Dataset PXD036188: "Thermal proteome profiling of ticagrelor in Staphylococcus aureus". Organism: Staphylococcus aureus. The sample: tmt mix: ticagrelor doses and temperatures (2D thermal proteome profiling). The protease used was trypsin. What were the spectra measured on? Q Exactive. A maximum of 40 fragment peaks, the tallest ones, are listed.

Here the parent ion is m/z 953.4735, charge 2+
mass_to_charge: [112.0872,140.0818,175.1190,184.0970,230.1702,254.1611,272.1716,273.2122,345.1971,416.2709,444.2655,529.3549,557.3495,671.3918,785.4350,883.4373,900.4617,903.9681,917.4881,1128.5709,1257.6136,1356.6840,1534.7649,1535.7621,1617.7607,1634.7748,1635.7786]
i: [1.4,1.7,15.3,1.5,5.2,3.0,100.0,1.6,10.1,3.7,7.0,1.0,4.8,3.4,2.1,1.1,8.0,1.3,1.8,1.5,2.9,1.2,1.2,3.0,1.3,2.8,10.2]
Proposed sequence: [+229.1629]-DVLNNDK[+100.0160]EVYDPR (fairly high)
Modifications: a TMT 6/10/11-plex tag on the N-terminus and succinylation on K7; Mass error: +0.3 ppm; Explained intensity: 89%; Cleavages seen: 11 of 12; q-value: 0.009; Residues the ladder does not order: Y10-D11
Fragment ions: 112.0872 -> imm. R-NH3, 175.1190 -> y1, 230.1702 -> cleaved tag, 254.1611 -> y2-H2O, 272.1716 -> y2, 345.1971 -> b1, 416.2709 -> a2, 444.2655 -> b2, 529.3549 -> a3, 557.3495 -> b3, 671.3918 -> b4, 785.4350 -> b5, 883.4373 -> b6-NH3, 900.4617 -> b6, 1128.5709 -> b7, 1257.6136 -> b8, 1356.6840 -> b9, 1617.7607 -> b11-NH3, 1634.7748 -> b11